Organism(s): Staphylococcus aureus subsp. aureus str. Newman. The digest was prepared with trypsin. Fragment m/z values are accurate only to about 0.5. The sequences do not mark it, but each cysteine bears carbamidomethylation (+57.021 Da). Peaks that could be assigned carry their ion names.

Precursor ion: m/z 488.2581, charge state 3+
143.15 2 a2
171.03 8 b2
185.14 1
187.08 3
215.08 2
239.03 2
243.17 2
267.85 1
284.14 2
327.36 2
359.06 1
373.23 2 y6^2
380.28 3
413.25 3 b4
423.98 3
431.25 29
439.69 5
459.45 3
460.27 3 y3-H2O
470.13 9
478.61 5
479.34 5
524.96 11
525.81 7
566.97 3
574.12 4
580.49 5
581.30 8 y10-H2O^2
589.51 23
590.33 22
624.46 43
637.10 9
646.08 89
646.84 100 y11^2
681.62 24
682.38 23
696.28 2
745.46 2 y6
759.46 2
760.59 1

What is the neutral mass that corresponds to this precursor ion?
1461.752 Da, the result of (m/z minus 1.00728) times 3.

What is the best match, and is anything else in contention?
{"VAIEM(ox)ASPLGWHK(+8)": 0.99}

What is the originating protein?
Transketolase (tkt, P66962), residues 609 to 621.

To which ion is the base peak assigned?
m/z 646.84 corresponds to y11^2, i.e. the last 11 residues (IEMASPLGWHK), charge 2+.

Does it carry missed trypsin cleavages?
Zero.